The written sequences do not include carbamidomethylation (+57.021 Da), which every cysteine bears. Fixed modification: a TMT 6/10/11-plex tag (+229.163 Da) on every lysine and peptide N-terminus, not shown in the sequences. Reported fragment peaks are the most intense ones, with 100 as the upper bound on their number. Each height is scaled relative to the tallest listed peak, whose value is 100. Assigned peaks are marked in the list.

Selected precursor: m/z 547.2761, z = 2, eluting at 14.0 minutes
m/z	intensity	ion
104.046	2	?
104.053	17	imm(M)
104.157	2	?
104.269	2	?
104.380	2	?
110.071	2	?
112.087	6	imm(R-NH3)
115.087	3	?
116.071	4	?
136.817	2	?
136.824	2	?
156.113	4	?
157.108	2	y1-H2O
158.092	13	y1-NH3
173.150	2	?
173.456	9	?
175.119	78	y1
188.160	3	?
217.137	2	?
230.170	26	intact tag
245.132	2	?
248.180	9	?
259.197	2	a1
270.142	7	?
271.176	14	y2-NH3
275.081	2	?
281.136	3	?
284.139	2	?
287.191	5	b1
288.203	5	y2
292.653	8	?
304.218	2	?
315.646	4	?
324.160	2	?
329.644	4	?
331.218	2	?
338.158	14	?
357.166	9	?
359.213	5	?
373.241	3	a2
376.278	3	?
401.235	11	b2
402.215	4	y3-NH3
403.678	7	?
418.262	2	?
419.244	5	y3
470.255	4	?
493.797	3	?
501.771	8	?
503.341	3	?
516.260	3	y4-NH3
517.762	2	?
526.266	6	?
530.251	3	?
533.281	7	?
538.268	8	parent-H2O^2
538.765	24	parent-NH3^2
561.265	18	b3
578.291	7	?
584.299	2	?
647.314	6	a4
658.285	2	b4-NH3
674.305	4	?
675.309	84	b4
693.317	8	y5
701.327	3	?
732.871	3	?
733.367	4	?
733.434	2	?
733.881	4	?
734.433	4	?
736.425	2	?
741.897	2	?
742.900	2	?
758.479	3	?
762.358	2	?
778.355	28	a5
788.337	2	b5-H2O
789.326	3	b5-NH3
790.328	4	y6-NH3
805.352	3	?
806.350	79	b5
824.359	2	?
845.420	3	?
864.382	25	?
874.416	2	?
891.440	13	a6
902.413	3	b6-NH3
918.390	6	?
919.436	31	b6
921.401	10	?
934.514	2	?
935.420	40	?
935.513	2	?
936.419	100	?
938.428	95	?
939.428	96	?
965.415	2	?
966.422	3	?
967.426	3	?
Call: GNCNMLR (confident)
Chemical formula: C40[13C]4H77N14[15N]O13S2 | Calculated mass: 1092.5371 Da | Mass error: +0.5 ppm | Matched intensity: 46% | Bonds covered: 6 of 6 | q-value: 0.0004 | From protein: F-actin-capping protein subunit alpha-3 (CAPZA3, Q96KX2) | Position in protein: 136-142 | Taxon: Homo sapiens | Measured neutral mass: 1092.538 Da

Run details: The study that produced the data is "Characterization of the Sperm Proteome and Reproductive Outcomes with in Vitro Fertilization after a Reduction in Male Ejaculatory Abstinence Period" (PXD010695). The origin of the sample is Homo sapiens. Sample conditions: material: sperm from semen; clinical group: normal. Proteins were digested with trypsin. Which instrument and fragmentation? Orbitrap Fusion and HCD.